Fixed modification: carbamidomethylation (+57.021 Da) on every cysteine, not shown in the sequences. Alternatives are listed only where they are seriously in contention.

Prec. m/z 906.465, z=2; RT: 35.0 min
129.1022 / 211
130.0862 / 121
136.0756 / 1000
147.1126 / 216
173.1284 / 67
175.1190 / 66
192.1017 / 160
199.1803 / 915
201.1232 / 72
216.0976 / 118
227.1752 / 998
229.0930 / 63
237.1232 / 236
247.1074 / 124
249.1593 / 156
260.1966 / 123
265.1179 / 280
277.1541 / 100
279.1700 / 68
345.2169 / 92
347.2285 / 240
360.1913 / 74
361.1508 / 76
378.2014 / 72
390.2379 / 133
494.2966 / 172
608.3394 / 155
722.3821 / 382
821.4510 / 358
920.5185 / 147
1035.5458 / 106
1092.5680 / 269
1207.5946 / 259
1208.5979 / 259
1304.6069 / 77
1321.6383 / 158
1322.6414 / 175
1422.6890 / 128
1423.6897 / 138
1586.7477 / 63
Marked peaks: no ion series assigned
Interpretation: no confident match

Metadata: Proteolysis was carried out with trypsin. Run on Q Exactive, fragmented with HCD.